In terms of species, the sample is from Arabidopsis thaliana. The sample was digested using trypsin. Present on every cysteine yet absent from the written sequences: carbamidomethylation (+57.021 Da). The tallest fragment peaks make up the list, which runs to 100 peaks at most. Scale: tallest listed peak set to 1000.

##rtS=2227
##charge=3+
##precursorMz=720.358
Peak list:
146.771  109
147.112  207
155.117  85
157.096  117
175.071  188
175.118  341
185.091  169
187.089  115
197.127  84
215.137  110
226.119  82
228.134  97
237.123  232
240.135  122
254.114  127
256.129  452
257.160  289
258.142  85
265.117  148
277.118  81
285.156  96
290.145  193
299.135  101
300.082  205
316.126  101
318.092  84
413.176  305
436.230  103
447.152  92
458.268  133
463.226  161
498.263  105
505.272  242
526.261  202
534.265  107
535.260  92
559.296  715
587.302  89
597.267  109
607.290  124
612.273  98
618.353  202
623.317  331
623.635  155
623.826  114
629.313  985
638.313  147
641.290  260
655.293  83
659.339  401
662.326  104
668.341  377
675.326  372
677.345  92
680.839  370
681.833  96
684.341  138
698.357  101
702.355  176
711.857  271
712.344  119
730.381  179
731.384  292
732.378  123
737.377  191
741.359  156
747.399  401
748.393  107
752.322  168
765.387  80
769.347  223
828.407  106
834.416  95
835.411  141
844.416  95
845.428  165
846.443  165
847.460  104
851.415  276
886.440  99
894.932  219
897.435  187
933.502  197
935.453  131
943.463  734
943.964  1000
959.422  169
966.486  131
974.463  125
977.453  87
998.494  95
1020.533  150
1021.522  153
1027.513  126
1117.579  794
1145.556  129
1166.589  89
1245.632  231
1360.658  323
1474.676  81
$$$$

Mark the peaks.
y1 = 175.118 | y2 = 290.145 | y4 = 505.272 | y5 = 618.353 | y6 = 747.399 | y8 = 933.502 | y9 = 1020.533 | y10 = 1117.579 | y10^2+ = 559.296 | y12 = 1245.632 | y12^2+ = 623.317 | y13 = 1360.658 | y13^2+ = 680.839 | y14^2+ = 737.377 | y16^2+ = 851.415 | y17^2+ = 894.932 | y18^2+ = 943.463 | y18^3+ = 629.313 | b2 = 175.071 | b19^2+ = 935.453 | y6-17 = 730.381 | y17-17^2+ = 886.440 | y20-18^2+ = 1027.513 | b3-18 = 256.129 | int GAP = 226.119 | int PSN = 299.135 | int SNN = 316.126 | int PSNN = 413.176 | int PSNNI = 526.261 | int PSNNID = 641.290 | y18^2+ isotope = 943.964

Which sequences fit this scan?
SSVPSNNIDGAPSSVELSKN(deam)R (secure)